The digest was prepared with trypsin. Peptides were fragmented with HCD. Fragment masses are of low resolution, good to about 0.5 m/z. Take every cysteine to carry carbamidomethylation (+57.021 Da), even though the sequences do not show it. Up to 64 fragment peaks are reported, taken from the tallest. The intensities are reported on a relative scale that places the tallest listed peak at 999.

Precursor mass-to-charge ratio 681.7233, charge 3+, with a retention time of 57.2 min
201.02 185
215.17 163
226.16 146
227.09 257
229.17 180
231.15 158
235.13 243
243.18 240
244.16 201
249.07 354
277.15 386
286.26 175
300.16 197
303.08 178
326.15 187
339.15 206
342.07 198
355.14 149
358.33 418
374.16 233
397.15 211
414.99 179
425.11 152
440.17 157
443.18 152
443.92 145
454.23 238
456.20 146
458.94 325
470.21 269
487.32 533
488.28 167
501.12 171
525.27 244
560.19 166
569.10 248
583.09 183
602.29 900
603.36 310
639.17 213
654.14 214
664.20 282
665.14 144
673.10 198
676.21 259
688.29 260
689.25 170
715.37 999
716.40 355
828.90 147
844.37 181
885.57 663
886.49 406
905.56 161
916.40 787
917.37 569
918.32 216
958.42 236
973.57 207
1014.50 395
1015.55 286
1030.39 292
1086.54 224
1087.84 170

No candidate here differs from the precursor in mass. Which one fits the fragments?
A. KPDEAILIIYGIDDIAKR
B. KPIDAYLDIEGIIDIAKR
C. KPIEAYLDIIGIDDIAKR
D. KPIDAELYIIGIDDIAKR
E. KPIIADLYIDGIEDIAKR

Selected: B, KPIDAYLDIEGIIDIAKR. The b and y ions that match come to 13 for A, 21 for B, 12 for C, 15 for D and 10 for E.

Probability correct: 99%
Fragment ions: 226.16 is b2, 303.08 is y2, 339.15 is b3, 358.33 is y6^2, 374.16 is y3, 414.99 is y11^3 or y7^2, 443.18 is y8^2, 454.23 is b4, 458.94 is b8^2, 470.21 is y4-NH3, 487.32 is y4, 488.28 is y4 iso1, 525.27 is b5, 602.29 is y5, 603.36 is y5 iso1, 688.29 is b6, 715.37 is y6, 716.40 is y6 iso1, 885.57 is y8, 886.49 is y8 iso1, 916.40 is b8, 917.37 is b8 iso1, 958.42 is y17^2, 1014.50 is y9, 1015.55 is y9 iso1